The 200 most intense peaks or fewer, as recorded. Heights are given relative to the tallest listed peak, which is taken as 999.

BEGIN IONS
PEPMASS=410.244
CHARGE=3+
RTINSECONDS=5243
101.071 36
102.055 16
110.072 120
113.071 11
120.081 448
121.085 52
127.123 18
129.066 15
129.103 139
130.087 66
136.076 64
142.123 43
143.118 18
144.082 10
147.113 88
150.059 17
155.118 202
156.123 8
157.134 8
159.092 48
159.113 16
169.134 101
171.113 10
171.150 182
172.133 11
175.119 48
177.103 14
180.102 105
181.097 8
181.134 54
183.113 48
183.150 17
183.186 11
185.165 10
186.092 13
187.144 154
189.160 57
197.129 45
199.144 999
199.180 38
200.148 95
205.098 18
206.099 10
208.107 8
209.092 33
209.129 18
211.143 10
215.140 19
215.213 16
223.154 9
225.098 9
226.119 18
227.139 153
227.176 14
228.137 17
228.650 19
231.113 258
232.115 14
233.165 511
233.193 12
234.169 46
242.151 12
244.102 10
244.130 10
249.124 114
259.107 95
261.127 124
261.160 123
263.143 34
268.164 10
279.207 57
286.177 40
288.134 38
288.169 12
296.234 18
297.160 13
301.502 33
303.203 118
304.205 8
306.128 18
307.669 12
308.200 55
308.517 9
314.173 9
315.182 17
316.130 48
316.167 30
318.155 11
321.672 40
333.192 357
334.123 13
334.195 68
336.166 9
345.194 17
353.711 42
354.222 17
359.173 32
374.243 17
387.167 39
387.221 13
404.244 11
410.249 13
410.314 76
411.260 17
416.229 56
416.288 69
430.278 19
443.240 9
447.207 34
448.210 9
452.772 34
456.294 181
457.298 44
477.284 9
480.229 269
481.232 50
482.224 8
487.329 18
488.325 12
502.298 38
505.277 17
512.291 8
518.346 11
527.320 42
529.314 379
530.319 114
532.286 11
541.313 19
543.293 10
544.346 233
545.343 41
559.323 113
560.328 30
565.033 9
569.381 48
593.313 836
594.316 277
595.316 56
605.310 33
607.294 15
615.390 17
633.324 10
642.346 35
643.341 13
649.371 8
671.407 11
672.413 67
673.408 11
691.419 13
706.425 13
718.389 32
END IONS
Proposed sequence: QPVPTHLPLAR
Posterior probability: 55%
Peak identities:
a1	101.071
immonium H	110.072
y1	175.119
b2-H2O	208.107
b2-NH3	209.092
b2	226.119
y4(2+)	228.650
b6-H2O(2+)	321.672
b7(2+)	387.221
y7(2+)	404.244
y8(2+)	452.772
y4	456.294
y4 13C	457.298
b5-H2O	505.277
y5	569.381
b6-H2O	642.346

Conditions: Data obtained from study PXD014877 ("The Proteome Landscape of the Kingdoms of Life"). Sample details: organism: Gallus gallus; fraction: high-pH fraction 7. Digestion protease: trypsin. Fragment spectra were generated by HCD and measured on Q Exactive.